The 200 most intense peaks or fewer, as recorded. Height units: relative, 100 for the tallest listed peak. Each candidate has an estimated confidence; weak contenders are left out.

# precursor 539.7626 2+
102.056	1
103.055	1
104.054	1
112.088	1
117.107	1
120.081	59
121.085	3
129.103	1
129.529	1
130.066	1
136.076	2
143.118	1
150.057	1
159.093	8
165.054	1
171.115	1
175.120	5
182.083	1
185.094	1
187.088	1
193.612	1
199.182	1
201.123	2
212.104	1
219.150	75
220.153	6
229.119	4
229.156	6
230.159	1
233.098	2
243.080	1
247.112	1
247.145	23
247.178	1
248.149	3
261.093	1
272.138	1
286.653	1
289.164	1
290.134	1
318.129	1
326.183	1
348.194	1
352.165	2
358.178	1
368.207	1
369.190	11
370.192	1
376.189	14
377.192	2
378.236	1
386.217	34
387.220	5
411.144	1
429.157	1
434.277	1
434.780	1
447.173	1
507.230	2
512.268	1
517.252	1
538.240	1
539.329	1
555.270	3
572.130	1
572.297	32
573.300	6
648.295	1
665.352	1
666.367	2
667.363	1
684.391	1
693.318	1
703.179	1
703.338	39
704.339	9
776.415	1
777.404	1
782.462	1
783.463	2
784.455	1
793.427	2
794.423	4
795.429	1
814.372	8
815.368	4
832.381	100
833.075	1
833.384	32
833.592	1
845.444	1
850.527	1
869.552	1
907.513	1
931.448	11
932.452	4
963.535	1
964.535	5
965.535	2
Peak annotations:
| m/z | ion |
|---|---|
| 175.120 | y1+ +R |
| 289.164 | y2+ +N |
| 386.217 | y3+ +P |
| 572.297 | y4+ +W |
| 286.653 | y4++ |
| 703.338 | y5+ +M |
| 832.381 | y6+ +E |
| 931.448 | y7+ +V |
| 247.145 | b2+ +FV |
| 376.189 | b3+ +E |
| 507.230 | b4+ +M |
| 272.138 | y2-NH3+ |
| 368.207 | y3-H2O+ |
| 369.190 | y3-NH3+ |
| 555.270 | y4-NH3+ |
| 814.372 | y6-H2O+ |
| 358.178 | b3-H2O+ |
| 219.150 | a2+ |
| 348.194 | a3+ |
| 201.123 | int. VE-CO |
| 212.104 | int. PN |
| 229.119 | int. VE |
| 233.098 | int. EM-CO |
| 243.080 | int. EM-H2O |
| 261.093 | int. EM |
| 290.134 | int. MW-CO |
| 318.129 | int. MW |
| 447.173 | int. EMW |
| 102.056 | immonium E |
| 104.054 | immonium M |
| 112.088 | immonium R-NH3 |
| 120.081 | immonium F |
| 159.093 | immonium W |
| 121.085 | immonium F isotope |
| 220.153 | a2+ isotope |
| 248.149 | b2+ isotope |
| 370.192 | y3-NH3+ isotope |
| 377.192 | b3+ isotope |
| 387.220 | y3+ isotope |
| 573.300 | y4+ isotope |
| 704.339 | y5+ isotope |
| 833.384 | y6+ isotope |
| 932.452 | y7+ isotope |
Sequence: FVEMWPNR
Match probability: 99%
PTMs: none
Formula: C50H71N13O12S
Matched intensity: 89%
Backbone bonds with an ion: 7 of 7
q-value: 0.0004
Protein match: Fe-S oxidoreductase (SAMN02745219_02671, A0A1M6JQL7)
Location: 321-328
Observed mass: 1077.511 Da
Peptide ends: one end was not made by the enzyme

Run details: organism=Desulfofundulus sp. TPOSR. Experimental condition: strain: TPOSR (DSM 110707); genome: GCF_011393055.1; material: cells; treatment: methanol (20 mM) as electron donor; time: mid-exponential phase. Cleavage enzyme: trypsin. Instrument and fragmentation method: Orbitrap Exploris 480, HCD.